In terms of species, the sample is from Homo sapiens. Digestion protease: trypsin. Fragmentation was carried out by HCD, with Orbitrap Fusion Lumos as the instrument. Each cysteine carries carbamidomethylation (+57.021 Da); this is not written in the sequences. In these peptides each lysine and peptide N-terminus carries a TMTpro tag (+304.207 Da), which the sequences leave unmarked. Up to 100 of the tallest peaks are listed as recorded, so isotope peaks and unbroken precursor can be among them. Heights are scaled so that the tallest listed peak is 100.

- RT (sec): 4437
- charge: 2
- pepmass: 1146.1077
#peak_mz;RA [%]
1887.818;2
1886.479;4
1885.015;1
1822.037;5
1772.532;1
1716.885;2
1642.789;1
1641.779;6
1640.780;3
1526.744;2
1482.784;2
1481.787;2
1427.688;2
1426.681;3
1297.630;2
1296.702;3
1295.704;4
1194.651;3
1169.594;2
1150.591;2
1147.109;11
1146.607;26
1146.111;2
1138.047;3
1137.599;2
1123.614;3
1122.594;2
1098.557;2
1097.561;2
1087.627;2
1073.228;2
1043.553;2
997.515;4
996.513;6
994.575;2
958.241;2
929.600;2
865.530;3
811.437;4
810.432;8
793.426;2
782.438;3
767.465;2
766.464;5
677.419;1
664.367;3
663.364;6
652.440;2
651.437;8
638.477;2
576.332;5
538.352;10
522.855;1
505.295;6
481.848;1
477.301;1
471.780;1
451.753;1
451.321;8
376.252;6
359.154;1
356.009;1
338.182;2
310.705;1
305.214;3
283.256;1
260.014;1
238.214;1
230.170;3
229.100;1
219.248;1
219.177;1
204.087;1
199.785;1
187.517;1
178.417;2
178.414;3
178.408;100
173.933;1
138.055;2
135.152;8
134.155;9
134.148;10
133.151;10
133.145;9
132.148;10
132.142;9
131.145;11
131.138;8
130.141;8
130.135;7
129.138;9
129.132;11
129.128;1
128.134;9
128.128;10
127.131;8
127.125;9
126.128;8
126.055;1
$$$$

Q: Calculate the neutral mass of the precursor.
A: Neutral mass = 2 × (m/z − 1.00728) = 2290.201 Da.

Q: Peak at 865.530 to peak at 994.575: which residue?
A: The separation is 129.045, consistent with glutamate (E) at residue mass 129.043.

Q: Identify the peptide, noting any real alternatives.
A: AEASFWTAEEVDLSK (0.99)

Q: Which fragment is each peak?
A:
* 126.128 = reporter
* 127.125 = reporter
* 127.131 = reporter
* 128.128 = reporter
* 128.134 = reporter
* 129.128 = reporter
* 129.132 = reporter
* 129.138 = reporter
* 130.135 = reporter
* 130.141 = reporter
* 131.138 = reporter
* 131.145 = reporter
* 132.142 = reporter
* 132.148 = reporter
* 133.145 = reporter
* 133.151 = reporter
* 134.148 = reporter
* 134.155 = reporter
* 135.152 = reporter
* 305.214 = cleaved tag
* 376.252 = b1
* 451.321 = y1
* 477.301 = a2
* 505.295 = b2
* 538.352 = y2
* 576.332 = b3
* 651.437 = y3
* 652.440 = y3 isotope
* 663.364 = b4
* 664.367 = b4 isotope
* 766.464 = y4
* 767.465 = y4 isotope
* 782.438 = a5
* 810.432 = b5
* 811.437 = b5 isotope
* 865.530 = y5
* 994.575 = y6
* 996.513 = b6
* 997.515 = b6 isotope
* 1097.561 = b7
* 1098.557 = b7 isotope
* 1123.614 = y7
* 1137.599 = precursor-NH3^2
* 1146.111 = precursor^2
* 1150.591 = b8-H2O
* 1194.651 = y8
* 1295.704 = y9
* 1296.702 = y9 isotope
* 1297.630 = b9
* 1426.681 = b10
* 1427.688 = b10 isotope
* 1481.787 = y10
* 1482.784 = y10 isotope
* 1640.780 = b12
* 1641.779 = b12 isotope
* 1642.789 = b12 2nd isotope